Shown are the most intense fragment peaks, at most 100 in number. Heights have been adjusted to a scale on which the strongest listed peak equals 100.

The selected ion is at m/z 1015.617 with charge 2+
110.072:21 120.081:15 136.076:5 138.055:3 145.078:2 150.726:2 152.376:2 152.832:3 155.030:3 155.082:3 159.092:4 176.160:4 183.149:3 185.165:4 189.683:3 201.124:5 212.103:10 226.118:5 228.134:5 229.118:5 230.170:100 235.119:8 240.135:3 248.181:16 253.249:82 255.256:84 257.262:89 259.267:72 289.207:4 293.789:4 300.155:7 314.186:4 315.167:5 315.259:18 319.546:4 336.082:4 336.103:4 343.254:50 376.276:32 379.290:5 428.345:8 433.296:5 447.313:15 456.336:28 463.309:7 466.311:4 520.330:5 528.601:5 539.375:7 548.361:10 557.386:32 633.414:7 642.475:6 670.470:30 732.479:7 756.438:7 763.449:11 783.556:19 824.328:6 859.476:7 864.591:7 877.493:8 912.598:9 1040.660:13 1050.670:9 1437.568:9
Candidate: (+229.16)-LITLLEQINSQTAK(+229.16)
Estimated confidence: firm
Modifications: a TMT 6/10/11-plex tag on the N-terminus and a TMT 6/10/11-plex tag on K14 | Elemental formula: C85[13C]8H162N20[15N]2O27 | Share of listed intensity explained: 41% | Bonds covered: 12 of 13 | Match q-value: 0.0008 | Protein match: Uncharacterized protein (KIW84_072357, A0A9D4ZU88) | Location: 134-147 | Neutral mass: 2029.219 Da | Order not fixed by the main ion series: S10-Q11
Peaks accounted for:
* 230.17 = cleaved tag
* 343.25 = b1
* 557.39 = b3
* 376.28 = y1
* 670.47 = b4
* 456.34 = b2
* 783.56 = b5
* 315.26 = a1
* 447.31 = y2
* 1040.66 = b7
* 763.45 = y5
* 548.36 = y3
* 912.60 = b6
* 877.49 = y6
* 428.35 = a2
* 539.38 = b3-H2O
* 859.48 = y6-H2O
* 642.48 = a4
* 315.17 = int. INS

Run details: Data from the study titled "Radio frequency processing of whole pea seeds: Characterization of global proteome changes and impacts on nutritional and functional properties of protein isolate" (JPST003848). Taxonomy: Lathyrus oleraceus subsp. oleraceus. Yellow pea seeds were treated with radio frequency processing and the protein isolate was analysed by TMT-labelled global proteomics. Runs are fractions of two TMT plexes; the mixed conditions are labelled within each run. Sample conditions: material: seed protein isolate. Digested with trypsin. MS/MS acquired on Q Exactive.